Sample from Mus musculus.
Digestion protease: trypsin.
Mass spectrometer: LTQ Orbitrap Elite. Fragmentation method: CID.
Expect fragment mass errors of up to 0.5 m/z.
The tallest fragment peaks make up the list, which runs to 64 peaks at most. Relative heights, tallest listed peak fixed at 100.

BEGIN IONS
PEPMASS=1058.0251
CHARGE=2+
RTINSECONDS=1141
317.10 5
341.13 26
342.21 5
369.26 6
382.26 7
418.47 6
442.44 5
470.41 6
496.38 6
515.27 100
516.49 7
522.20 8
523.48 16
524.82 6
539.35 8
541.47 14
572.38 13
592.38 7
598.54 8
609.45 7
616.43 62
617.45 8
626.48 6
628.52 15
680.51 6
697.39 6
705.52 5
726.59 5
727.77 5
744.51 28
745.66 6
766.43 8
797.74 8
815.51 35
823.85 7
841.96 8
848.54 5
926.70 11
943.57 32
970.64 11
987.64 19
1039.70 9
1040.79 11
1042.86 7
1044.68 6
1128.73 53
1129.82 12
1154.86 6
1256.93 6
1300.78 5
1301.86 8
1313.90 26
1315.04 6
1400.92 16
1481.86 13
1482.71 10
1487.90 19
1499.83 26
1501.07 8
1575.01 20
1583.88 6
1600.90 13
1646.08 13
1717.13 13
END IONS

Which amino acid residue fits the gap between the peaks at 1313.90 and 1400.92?
The interval measures 87.02 and matches serine (S), residue mass 87.03.

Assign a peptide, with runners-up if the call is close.
1. AAQQAASSSGQGQQAQTPTGIK [firm]

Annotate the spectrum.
{"515.27": "y5", "616.43": "y6", "1128.73": "y11", "815.51": "y8", "943.57": "y9", "744.51": "y7", "1313.90": "y13", "1499.83": "b16", "1575.01": "y16", "987.64": "b11", "1487.90": "y15", "523.48": "b6-H2O", "1400.92": "y14", "628.52": "b7", "541.47": "b6", "1600.90": "b17", "1646.08": "y17", "1717.13": "y18", "1481.86": "b16-H2O", "1129.82": "y11 13C", "926.70": "y9-NH3", "970.64": "b11-NH3", "1482.71": "b16-H2O 13C", "617.45": "y6 13C", "797.74": "y8-H2O", "598.54": "y6-H2O", "382.26": "b4-NH3", "823.85": "y17++", "1583.88": "b17-NH3", "470.41": "b5", "1044.68": "b12", "1256.93": "y12", "745.66": "y7 13C", "1154.86": "b13-H2O", "418.47": "y4", "1315.04": "y13 13C", "697.39": "b8-H2O", "1300.78": "b14", "726.59": "y7-H2O", "442.44": "a5"}

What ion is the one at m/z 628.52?
It is b7 at m/z 628.52: the first 7 residues (AAQQAAS), charge 1+.

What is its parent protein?
Casein kinase I isoform alpha (Csnk1a1, H7BXB1), residues 305 to 326.

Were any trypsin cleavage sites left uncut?
No missed cleavages.

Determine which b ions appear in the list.
b5, b6, b7, b11, b12, b14, b16 and b17.